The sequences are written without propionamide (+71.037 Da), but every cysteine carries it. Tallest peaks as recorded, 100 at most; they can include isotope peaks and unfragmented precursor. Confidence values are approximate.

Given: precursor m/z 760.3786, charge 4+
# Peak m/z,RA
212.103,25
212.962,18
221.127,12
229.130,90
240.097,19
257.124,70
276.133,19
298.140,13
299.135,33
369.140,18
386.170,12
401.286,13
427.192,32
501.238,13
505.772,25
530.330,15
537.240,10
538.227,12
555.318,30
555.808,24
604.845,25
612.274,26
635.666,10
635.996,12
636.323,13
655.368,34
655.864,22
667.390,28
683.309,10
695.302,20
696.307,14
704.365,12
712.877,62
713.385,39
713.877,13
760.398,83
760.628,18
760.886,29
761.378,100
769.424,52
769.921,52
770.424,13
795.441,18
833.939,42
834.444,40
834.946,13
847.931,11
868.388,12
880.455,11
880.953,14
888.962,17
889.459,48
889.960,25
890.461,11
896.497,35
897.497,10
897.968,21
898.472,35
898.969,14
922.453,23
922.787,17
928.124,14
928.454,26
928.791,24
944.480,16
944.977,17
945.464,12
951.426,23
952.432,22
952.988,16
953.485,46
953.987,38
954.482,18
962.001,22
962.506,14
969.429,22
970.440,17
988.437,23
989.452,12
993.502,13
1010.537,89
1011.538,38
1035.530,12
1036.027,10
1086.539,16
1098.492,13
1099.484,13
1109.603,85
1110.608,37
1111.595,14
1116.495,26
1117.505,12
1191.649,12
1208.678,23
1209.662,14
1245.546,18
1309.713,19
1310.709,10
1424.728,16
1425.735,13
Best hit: GAGAP[+15.9949]GQQGQTFQQELDTVVNTQHEILR [90%]
Modified residues: oxidation on P5; Chemical formula: C128H204N40O46; Error: -0.0 ppm; Explained intensity: 71%; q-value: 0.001; Source protein: Lectin, mannose binding 1 (LMAN1, F1ME46); Protein positions: 432-459; Taxon: Bos taurus; Residues the ladder does not order: G1-A4, P5-G6, G9-Q10, I26-R28
Ions assigned:
a4 229.130
y8 1010.537
y9 1109.603
b4 257.124
y12²⁺ 712.877
y13²⁺ M+1 769.921
y13²⁺ 769.424
y15-NH3²⁺ 889.459
y16-NH3²⁺ 953.485
y14²⁺ 833.939
y14²⁺ M+1 834.444
y12²⁺ M+1 713.385
y8 M+1 1011.538
y16-NH3²⁺ M+1 953.987
y9 M+1 1110.608
y15²⁺ M+1 898.472
y7 896.497
y11²⁺ 655.368
internal-P[+15.9949]GQ 299.135
b6 427.192
y5 667.390
internal-P[+15.9949]GQQGQ 612.274
b12 1116.495
y24³⁺ M+1 928.454
y15-NH3²⁺ M+1 889.960
y10²⁺ 604.845
y8²⁺ 505.772
y24³⁺ M+2 928.791
b11-H2O 951.426
y10 1208.678
y11²⁺ M+1 655.864
b11-H2O M+1 952.432
y16²⁺ 962.001
b11 969.429
y15²⁺ 897.968
internal-FQ 276.133
y11 1309.713
y6 795.441
y16-NH3²⁺ M+2 954.482
b11 M+1 970.440
y15-H2O²⁺ 888.962
y16-H2O²⁺ 952.988
y12 1424.728
y4 530.330
y15²⁺ M+2 898.969
y24³⁺ 928.124
y16²⁺ M+1 962.506
y8-NH3 993.502
y13²⁺ M+2 770.424
y12 M+1 1425.735
b12-NH3 1099.484
y3 401.286
y14²⁺ M+2 834.946
b12-H2O 1098.492
b12 M+1 1117.505
y12-NH3²⁺ 704.365
y17²⁺ 1035.530
b10 868.388
b7-NH3 538.227
y10-NH3 1191.649
y15-NH3²⁺ M+2 890.461
y11 M+1 1310.709
y17²⁺ M+1 1036.027
b7-H2O 537.240
y7 M+1 897.497
b8 683.309

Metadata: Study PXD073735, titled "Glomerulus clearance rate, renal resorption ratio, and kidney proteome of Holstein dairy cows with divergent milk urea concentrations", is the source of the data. Sample from Bos taurus. Conditions of this sample: strain: German Holstein; material: kidney cortex and medulla; medium: total mixed ration, 15% crude protein. Peptides were produced with trypsin as the protease. The data come from Q Exactive HF.